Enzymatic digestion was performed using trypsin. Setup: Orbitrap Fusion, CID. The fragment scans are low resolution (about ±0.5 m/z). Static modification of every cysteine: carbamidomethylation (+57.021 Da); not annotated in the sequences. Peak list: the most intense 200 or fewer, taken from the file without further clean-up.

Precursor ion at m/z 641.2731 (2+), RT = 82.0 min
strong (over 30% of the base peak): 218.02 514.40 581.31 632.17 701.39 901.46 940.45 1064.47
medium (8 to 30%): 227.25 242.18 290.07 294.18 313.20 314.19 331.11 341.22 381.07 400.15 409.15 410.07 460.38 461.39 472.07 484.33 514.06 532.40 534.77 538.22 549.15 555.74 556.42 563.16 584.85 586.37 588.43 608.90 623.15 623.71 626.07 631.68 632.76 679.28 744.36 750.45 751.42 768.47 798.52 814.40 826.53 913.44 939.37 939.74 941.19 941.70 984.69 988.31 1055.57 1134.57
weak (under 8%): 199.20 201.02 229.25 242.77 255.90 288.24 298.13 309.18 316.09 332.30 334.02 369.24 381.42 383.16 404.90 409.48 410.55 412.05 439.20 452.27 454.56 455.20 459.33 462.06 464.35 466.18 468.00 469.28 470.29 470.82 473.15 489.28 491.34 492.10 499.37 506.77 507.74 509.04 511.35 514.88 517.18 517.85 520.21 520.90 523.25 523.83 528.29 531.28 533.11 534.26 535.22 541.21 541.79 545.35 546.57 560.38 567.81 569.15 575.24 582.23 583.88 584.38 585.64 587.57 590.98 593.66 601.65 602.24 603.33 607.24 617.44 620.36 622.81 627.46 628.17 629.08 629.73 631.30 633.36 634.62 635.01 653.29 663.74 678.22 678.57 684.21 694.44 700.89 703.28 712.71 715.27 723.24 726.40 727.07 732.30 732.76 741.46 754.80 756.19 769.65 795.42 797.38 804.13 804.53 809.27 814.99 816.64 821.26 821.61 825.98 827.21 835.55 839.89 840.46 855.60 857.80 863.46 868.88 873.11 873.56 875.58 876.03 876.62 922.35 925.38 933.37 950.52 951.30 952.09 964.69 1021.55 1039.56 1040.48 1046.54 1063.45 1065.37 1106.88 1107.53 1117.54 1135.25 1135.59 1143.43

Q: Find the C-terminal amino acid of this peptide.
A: Lysine (K)

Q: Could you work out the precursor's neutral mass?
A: M = (m/z − 1.00728) × 2 = 1280.532 Da.

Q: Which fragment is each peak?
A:
294.18: y(2)+
409.15: y(3)+
538.22: y(4)+
701.39: y(5)+
814.40: y(6)+
901.46: y(7)+
1064.47: y(8)+
218.02: b(2)+
381.07: b(3)+
581.31: b(5)+
744.36: b(6)+
988.31: b(8)+
563.16: b(5)-H2O+
632.17: precursor-H2O++
582.23: b(5)+ iso1
1065.37: y(8)+ iso1

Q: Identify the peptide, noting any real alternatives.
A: GCYSLYEDFK
Estimated confidence: high

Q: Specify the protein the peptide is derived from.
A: Uncharacterized protein (AB1Y20_002362, A0AB34JAW7), residues 61 to 70.

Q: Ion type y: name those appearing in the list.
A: y2, y3, y4, y5, y6, y7 and y8.